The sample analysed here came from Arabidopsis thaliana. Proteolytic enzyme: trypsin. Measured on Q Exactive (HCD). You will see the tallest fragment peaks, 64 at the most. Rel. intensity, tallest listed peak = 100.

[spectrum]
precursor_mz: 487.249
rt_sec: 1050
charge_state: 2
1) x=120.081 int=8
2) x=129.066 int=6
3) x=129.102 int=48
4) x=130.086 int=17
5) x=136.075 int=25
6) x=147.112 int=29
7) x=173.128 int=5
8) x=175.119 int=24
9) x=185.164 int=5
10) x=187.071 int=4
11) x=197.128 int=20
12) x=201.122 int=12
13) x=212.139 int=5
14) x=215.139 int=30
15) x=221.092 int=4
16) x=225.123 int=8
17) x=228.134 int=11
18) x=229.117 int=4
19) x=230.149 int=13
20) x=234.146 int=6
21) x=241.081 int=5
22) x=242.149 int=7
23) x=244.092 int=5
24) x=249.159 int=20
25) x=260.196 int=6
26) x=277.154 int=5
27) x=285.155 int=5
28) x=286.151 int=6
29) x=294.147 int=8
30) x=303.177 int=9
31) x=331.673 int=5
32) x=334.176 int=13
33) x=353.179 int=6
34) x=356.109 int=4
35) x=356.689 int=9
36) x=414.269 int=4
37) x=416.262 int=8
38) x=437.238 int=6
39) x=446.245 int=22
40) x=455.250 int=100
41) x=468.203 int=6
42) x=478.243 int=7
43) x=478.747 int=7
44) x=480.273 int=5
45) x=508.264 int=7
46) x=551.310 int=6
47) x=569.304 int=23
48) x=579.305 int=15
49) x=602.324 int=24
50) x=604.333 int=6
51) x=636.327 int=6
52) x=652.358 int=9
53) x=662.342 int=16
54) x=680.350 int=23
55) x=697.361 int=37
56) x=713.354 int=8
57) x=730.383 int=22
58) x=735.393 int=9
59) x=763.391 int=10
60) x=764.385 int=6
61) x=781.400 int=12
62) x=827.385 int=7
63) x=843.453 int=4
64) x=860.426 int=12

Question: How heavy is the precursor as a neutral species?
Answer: The calculation (m/z − 1.00728) × 2 returns 972.483 Da.

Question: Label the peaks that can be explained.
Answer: 147.112 [y1] | 294.147 [y2] | 508.264 [b4] | 579.305 [b5] | 680.350 [b6] | 827.385 [b7] | 129.102 [y1-H2O] | 130.086 [y1-NH3] | 230.149 [y2-CH4SO] | 662.342 [b6-H2O] | 331.673 [b6-H2O^2] | 763.391 [b7-CH4SO] | 480.273 [a4] | 551.310 [a5] | 652.358 [a6] | 455.250 [precursor-CH4SO^2] | 478.243 [precursor-H2O^2] | 120.081 [imm. F] | 478.747 [precursor-H2O^2 M+1]

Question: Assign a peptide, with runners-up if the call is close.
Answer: RFGFATM[+15.9949]K
Est. probability: 98%

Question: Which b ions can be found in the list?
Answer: b4, b5, b6 and b7.

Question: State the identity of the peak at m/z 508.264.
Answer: What appears at m/z 508.264 is b4, namely the first 4 residues (RFGF), charge 1+.

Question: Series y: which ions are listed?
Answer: y1 and y2.